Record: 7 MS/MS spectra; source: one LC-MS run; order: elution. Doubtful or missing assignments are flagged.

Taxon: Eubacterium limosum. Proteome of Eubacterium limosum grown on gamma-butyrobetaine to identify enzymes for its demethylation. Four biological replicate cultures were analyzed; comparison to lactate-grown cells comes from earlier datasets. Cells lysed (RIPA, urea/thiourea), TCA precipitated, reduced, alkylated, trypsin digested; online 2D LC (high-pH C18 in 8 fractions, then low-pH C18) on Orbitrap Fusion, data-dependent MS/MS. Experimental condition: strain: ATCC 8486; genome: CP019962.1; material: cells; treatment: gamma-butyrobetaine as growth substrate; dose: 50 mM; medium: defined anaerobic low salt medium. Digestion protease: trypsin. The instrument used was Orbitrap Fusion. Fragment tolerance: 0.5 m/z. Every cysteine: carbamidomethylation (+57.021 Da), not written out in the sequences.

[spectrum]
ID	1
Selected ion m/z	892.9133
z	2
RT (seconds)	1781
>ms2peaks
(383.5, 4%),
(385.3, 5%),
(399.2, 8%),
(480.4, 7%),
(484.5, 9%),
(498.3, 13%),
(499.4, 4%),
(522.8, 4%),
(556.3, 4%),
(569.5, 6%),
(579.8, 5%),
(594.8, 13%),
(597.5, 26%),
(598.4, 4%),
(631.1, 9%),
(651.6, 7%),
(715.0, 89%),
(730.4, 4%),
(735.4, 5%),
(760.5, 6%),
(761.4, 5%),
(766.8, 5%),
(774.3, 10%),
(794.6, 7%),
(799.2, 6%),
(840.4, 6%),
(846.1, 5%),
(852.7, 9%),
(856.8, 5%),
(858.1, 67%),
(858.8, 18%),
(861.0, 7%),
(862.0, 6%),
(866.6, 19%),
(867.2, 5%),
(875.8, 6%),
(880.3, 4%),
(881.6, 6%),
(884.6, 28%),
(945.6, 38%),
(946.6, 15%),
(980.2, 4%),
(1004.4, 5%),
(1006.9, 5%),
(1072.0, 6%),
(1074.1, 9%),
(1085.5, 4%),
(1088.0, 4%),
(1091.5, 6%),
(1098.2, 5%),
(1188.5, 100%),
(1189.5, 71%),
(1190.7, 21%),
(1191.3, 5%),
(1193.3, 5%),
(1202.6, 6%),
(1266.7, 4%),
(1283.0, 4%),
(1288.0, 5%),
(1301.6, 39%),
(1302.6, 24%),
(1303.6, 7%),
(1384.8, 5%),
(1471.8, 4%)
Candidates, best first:
- VVDGILPSEDMYM[+15.9949]SGR (about even, 45%)
- VVDGILPSEDM[+15.9949]YMSGR (less likely, 25%)
- VIDGVLPSEDM[+15.9949]YMSGR (less likely, 20%)
Matched peaks under the best match: [(1188.5, "y10+"), (1189.5, "y10+ M+1"), (1301.6, "y11+"), (597.5, "b6+"), (1302.6, "y11+ M+1"), (594.8, "y10++"), (484.5, "b5+"), (760.5, "y6+"), (1091.5, "y9+"), (569.5, "a6+"), (1004.4, "y8+"), (598.4, "b6+ M+1"), (1471.8, "y13+")]

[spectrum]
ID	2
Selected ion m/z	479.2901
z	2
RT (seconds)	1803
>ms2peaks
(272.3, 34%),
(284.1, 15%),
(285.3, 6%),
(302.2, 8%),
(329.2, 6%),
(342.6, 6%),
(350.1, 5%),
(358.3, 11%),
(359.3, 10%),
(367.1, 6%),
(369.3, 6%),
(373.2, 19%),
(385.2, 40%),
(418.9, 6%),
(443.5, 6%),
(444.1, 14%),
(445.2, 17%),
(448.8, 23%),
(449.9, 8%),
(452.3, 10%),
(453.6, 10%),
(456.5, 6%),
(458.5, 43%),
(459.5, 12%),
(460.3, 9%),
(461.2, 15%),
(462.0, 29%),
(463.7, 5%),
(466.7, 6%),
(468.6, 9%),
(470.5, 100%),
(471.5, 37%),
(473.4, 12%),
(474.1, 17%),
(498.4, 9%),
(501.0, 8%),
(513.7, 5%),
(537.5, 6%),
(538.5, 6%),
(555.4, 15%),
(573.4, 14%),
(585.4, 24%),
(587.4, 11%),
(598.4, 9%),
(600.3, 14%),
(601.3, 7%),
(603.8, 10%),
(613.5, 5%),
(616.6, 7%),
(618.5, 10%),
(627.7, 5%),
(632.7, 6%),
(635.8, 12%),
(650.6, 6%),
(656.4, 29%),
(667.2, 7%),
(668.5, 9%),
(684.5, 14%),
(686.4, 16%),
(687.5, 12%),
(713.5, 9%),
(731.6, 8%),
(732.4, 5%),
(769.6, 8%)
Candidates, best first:
- STIASLIPR (almost certain, 99%)
Matched peaks: [(470.5, "p-H2O++"), (385.2, "y3+"), (272.3, "y2+"), (656.4, "y6+"), (585.4, "y5+"), (373.2, "b4+"), (686.4, "b7+"), (555.4, "b6-H2O+"), (573.4, "b6+"), (498.4, "y4+"), (668.5, "b7-H2O+"), (769.6, "y7+"), (302.2, "b3+")]

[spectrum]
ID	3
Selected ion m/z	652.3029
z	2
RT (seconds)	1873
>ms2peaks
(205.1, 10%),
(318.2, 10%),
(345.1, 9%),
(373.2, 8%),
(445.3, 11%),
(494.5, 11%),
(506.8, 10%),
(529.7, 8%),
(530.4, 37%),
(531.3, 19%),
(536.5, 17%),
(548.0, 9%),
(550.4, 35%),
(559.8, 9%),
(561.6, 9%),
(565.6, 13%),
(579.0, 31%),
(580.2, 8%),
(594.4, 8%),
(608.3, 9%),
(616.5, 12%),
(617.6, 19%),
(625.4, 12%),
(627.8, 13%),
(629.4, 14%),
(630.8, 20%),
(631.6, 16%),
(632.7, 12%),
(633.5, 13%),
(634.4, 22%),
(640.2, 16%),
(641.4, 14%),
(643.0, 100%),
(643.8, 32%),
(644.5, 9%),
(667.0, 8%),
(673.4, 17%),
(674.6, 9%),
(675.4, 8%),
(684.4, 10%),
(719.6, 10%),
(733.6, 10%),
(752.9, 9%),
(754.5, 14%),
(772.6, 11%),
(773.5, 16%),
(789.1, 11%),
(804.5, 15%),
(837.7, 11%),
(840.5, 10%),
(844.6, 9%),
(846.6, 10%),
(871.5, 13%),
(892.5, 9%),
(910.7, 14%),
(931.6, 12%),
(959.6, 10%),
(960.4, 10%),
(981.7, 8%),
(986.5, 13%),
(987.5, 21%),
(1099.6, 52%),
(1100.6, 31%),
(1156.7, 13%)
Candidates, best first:
- MGGVIHEFDLGE (almost certain, 99%)
Protein: 3-phosphoshikimate 1-carboxyvinyltransferase (aroA, A0ABT5UR52)
Matched peaks: [(643.0, "p-H2O++"), (1099.6, "b10+"), (550.4, "b10++"), (1100.6, "b10+ M+1"), (579.0, "b11++"), (1156.7, "b11+"), (871.5, "b8+"), (986.5, "b9+"), (846.6, "y7+"), (959.6, "y8+"), (318.2, "y3+"), (205.1, "y2+"), (345.1, "b4+"), (529.7, "y9++")]

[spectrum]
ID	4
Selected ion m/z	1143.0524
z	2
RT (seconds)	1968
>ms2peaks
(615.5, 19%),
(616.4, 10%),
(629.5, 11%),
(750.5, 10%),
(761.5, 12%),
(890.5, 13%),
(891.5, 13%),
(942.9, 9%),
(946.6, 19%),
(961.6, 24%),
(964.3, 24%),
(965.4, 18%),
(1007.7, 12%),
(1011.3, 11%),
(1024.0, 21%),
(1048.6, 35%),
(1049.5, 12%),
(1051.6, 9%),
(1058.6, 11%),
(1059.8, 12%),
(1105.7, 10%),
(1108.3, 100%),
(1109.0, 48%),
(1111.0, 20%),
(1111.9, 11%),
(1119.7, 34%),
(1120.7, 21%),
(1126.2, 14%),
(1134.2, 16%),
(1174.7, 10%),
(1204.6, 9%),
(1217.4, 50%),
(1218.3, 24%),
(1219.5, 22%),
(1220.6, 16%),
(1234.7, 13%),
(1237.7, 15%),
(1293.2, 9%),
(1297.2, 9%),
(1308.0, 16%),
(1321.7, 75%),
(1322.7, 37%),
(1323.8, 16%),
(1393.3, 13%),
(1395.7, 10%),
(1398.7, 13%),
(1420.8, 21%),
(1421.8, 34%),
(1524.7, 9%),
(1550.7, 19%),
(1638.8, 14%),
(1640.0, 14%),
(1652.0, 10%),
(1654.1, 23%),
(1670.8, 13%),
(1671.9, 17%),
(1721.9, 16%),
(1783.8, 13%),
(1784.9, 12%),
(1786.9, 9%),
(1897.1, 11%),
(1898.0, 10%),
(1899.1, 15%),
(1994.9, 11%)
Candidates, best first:
- LTGEYATEVSDASAM[+15.9949]QLLDVR (almost certain, 99%)
Matched peaks: [(1321.7, "y12+"), (1322.7, "y12+ M+1"), (1048.6, "y9+"), (1119.7, "y10+"), (961.6, "y8+"), (1420.8, "y13+"), (1120.7, "y10+ M+1"), (615.5, "y5+"), (946.6, "b9-H2O+"), (1134.2, "p-H2O++"), (1721.9, "y16+"), (1237.7, "b12+"), (890.5, "y7+"), (1783.8, "b17+"), (1670.8, "b16+"), (1234.7, "y11+"), (1784.9, "b17+ M+1"), (1049.5, "y9+ M+1"), (1007.7, "y18++"), (1994.9, "b19-NH3+"), (1897.1, "b18+"), (1395.7, "b14+"), (616.4, "y5+ M+1"), (1898.0, "b18+ M+1"), (1524.7, "b15-H2O+"), (1051.6, "b10+")]

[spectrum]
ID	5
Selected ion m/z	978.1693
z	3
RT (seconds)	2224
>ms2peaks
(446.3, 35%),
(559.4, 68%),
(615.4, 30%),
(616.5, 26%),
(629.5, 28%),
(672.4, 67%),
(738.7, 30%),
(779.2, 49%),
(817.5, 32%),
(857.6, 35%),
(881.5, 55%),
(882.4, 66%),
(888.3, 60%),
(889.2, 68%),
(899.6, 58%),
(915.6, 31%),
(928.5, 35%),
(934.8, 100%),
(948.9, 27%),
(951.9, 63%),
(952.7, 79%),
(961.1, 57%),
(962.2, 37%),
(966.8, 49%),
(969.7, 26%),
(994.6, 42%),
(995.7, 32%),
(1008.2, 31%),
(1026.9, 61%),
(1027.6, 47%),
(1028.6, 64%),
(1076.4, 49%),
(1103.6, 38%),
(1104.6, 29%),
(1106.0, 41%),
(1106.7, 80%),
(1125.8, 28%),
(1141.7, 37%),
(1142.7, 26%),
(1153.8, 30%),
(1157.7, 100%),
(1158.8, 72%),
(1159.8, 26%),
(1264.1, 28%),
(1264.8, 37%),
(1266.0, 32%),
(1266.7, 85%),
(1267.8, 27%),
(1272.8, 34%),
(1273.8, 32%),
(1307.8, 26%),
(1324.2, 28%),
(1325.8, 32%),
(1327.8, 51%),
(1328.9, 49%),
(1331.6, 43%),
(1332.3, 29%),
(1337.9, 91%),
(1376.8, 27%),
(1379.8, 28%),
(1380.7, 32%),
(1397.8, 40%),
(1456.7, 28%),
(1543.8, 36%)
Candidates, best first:
- AVTPGQEVVLYDGQVCLGGATIDSIEKI (highly likely, 90%)
Matched peaks: [(1157.7, "b11+"), (1158.8, "b11+ M+1"), (1026.9, "y19++"), (888.3, "y17++"), (881.5, "b9+"), (1076.4, "y20++"), (779.2, "b15++"), (1331.6, "y25++"), (994.6, "b10+"), (1103.6, "y11+"), (1272.8, "b25++ or b12+"), (995.7, "b10+ M+1"), (817.5, "y7+"), (1008.2, "b20++"), (915.6, "b17++"), (738.7, "y14++"), (1104.6, "y11+ M+1"), (1264.1, "b25-H2O++ or b25-NH3++"), (1125.8, "y21++"), (1376.8, "y13+")]

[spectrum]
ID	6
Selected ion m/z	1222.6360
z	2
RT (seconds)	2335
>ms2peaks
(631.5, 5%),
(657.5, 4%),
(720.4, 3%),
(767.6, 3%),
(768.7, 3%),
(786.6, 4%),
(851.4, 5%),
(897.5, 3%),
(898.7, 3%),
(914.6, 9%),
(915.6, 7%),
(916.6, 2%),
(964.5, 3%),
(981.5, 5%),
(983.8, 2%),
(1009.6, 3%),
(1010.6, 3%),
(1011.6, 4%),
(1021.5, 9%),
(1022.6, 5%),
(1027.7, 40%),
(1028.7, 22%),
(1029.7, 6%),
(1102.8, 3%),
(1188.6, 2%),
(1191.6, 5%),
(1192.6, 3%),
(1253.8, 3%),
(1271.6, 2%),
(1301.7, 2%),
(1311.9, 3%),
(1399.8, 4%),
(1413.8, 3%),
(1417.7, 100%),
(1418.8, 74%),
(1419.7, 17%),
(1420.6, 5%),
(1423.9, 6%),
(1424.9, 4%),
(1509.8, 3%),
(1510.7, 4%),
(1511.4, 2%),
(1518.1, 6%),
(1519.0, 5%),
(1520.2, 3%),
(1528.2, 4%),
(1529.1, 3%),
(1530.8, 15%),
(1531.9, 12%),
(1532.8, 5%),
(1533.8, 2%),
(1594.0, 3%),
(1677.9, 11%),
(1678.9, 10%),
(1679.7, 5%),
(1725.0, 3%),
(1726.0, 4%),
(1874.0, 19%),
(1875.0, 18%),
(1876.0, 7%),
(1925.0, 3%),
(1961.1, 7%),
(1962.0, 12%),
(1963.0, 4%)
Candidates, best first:
- IQEISPVFIPEGIGLMSIDEEK (almost certain, 99%)
Protein: V-type ATP synthase alpha chain (atpA, A0AAC9QWM9)
Matched peaks: [(1417.7, "y13+"), (1418.8, "y13+ M+1"), (1027.7, "b9+"), (1028.7, "b9+ M+1"), (1874.0, "y17+"), (1875.0, "y17+ M+1"), (1530.8, "y14+"), (1531.9, "y14+ M+1"), (1677.9, "y15+"), (1678.9, "y15+ M+1"), (1021.5, "y9+"), (914.6, "b8+"), (1961.1, "y18+"), (1423.9, "b13+"), (1022.6, "y9+ M+1"), (851.4, "y7+"), (1191.6, "y11+"), (1424.9, "b13+ M+1"), (1399.8, "y13-H2O+"), (1726.0, "b16+ M+1"), (1010.6, "b9-NH3+"), (1725.0, "b16+"), (767.6, "b7+"), (1594.0, "b15+"), (1925.0, "b18+"), (1192.6, "y11+ M+1"), (897.5, "b8-NH3+"), (1009.6, "b9-H2O+"), (720.4, "y6+"), (964.5, "y8+"), (1253.8, "b11+")]

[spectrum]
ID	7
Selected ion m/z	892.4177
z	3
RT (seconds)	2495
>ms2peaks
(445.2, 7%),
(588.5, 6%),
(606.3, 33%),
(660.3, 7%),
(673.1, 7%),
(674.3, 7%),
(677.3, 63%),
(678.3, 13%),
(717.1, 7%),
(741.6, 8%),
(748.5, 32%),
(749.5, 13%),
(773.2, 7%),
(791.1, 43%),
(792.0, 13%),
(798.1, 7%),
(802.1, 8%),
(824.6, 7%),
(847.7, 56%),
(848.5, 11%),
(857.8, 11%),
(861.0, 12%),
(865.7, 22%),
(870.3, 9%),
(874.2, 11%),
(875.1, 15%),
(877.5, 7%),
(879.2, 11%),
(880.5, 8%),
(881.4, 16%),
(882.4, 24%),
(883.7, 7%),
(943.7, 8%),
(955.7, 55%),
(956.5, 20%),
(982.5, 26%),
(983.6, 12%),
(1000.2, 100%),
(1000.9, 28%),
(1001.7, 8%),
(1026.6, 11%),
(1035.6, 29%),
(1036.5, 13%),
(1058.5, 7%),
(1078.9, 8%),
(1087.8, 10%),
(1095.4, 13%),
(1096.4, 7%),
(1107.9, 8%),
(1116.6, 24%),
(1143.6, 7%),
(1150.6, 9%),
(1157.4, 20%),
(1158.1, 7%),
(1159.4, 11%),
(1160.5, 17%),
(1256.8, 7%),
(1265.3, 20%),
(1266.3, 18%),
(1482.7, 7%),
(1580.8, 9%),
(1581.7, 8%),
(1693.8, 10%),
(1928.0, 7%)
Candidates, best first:
- DELSGPVQDTFYEVISFAANEDTK (highly likely, 90%)
Matched peaks: [(1000.2, "b18++"), (677.3, "y6+"), (847.7, "b15++"), (955.7, "b17-H2O++"), (791.1, "b14++"), (606.3, "y5+"), (748.5, "y7+"), (1035.6, "b19++"), (982.5, "y9+"), (1265.3, "b23++"), (1157.4, "b21++"), (1095.4, "y10+"), (749.5, "y7+ M+1"), (678.3, "y6+ M+1"), (983.6, "y9+ M+1"), (1159.4, "y21++"), (1026.6, "b19-H2O++"), (1693.8, "b15+"), (1087.8, "y19++"), (1580.8, "b14+"), (1150.6, "y21-H2O++"), (1581.7, "b14+ M+1"), (741.6, "b13++"), (877.5, "y8-H2O+"), (1096.4, "y10+ M+1"), (1928.0, "b17+"), (445.2, "b4+"), (660.3, "y6-NH3+"), (588.5, "y5-H2O+")]